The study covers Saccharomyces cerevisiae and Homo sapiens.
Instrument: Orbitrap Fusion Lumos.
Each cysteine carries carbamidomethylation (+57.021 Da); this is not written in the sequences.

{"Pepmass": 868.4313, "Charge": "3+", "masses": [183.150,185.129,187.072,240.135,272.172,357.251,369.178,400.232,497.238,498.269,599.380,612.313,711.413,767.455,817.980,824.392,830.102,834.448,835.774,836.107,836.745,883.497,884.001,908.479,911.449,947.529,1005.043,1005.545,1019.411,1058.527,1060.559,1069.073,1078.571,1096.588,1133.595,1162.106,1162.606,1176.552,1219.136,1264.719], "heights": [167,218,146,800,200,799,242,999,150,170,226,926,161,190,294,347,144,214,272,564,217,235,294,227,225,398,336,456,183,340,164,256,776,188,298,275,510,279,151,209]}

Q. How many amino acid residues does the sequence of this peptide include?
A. A total of 22 residues.

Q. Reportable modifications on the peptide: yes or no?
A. Reportable modification: yes; phosphorylation on S1.

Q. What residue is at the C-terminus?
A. The residue is lysine (K).

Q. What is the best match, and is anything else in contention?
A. S(ph)LGEQDQMTLRPPEKVDLEPLK
P(correct): 99%

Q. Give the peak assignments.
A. 240.14: b(3)-H3PO4; 357.25: y(3); 369.18: b(4)-H3PO4; 497.24: b(5)-H3PO4; 599.38: y(5); 767.46: y(13)(2+); 817.98: y(14)(2+); 835.77: precursor-H3PO4(3+); 836.11: precursor-H3PO4(3+) 13C; 883.50: y(15)(2+); 884.00: y(15)(2+) 13C; 947.53: y(16)(2+); 1005.04: y(17)(2+); 1005.55: y(17)(2+) 13C; 1060.56: y(18)-NH3(2+); 1069.07: y(18)(2+); 1133.60: y(19)(2+); 1162.11: y(20)(2+); 1162.61: y(20)(2+) 13C; 1264.72: y(11)